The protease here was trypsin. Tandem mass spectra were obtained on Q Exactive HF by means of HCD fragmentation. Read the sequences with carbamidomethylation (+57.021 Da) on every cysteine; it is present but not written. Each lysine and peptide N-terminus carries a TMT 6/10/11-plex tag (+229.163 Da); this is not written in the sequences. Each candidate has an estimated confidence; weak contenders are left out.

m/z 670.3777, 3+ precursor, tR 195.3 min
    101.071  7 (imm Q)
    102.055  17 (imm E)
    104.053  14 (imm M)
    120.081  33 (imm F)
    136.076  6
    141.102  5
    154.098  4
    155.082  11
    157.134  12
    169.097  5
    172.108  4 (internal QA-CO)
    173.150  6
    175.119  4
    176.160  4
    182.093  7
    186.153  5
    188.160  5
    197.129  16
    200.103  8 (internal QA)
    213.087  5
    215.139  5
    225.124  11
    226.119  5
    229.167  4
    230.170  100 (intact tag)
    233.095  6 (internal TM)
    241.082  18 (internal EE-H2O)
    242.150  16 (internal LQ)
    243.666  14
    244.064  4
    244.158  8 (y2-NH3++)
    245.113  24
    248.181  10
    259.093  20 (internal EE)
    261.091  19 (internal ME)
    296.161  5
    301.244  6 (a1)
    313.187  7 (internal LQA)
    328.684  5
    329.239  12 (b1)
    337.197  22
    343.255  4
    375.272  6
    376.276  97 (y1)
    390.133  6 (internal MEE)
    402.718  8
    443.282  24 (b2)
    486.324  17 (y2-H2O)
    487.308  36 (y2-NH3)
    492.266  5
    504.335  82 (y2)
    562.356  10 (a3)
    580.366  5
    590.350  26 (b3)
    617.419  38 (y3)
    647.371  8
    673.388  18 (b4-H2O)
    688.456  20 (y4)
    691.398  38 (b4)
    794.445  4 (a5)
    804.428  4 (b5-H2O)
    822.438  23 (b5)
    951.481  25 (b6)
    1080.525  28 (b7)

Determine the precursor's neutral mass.
2008.111 Da = 3 × (m/z − 1.00728).

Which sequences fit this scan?
VNFTMEELQAIQK
Certainty: 99%

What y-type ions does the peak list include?
y1, y2, y3 and y4.

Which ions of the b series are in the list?
b1, b2, b3, b4, b5, b6 and b7.